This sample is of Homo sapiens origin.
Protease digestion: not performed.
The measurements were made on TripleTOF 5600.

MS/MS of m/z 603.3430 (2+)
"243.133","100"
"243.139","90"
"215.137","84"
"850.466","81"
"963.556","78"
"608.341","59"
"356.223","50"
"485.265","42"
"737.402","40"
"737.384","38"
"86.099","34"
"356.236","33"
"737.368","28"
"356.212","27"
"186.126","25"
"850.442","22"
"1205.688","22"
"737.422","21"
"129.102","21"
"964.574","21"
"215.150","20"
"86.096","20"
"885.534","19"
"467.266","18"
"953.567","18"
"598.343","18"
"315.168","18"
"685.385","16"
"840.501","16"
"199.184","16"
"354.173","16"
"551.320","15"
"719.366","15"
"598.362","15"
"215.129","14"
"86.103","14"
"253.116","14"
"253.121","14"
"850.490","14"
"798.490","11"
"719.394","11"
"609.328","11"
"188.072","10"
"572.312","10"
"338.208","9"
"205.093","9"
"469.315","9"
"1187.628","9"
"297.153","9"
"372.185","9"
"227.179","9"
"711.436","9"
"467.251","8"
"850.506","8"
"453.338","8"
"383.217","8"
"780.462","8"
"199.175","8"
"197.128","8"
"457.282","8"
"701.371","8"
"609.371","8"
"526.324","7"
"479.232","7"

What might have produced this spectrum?
LEILEGKGLSF
Certainty: 0.99

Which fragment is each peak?
86.096 is imm L/I, 215.137 is a2, 243.133 is b2, 253.116 is y2, 315.168 is internal-EGK, 338.208 is b3-H2O, 356.223 is b3, 372.185 is internal-EGKG, 551.320 is y5, 598.343 is b5, 608.341 is y6, 719.366 is y7-H2O, 737.384 is y7, 850.466 is y8, 953.567 is b9, 963.556 is y9

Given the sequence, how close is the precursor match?
Theory gives m/z 603.3424; the error is then +0.9 ppm.